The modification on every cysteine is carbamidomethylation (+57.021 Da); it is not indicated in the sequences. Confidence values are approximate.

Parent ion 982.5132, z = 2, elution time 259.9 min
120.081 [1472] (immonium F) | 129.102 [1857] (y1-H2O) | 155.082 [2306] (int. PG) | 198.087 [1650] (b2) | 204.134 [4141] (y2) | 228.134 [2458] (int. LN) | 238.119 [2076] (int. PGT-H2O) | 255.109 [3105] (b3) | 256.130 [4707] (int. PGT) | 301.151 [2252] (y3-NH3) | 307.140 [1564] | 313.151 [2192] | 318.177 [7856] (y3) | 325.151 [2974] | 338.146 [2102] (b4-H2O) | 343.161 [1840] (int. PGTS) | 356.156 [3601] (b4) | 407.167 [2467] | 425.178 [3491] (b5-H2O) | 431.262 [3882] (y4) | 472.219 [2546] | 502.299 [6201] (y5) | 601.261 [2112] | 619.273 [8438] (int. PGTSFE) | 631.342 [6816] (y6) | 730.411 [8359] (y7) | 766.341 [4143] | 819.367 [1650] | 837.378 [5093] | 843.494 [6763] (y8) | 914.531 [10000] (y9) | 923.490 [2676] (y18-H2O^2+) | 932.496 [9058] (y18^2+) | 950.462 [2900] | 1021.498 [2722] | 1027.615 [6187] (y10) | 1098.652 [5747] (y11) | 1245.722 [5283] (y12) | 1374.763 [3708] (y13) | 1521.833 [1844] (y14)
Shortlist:
* (carb)-GPGTSFEFALAIVEALNGK	0.99
PTMs: carbamylation on the N-terminus
Monoisotopic mass: 1963.0051 Da
Mass error: +3.4 ppm
Source protein: Parkinson disease protein 7 (PARK7, Q99497)
Location: 157-175
Measured neutral mass: 1963.012 Da

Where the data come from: Sample species: Homo sapiens. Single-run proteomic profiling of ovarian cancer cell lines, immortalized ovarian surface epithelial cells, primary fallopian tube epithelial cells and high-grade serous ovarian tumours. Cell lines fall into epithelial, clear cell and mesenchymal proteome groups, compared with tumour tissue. Sample conditions: material: cell line; strain: KURAMOCHI. Proteolysis: trypsin. Fragmentation mode: HCD.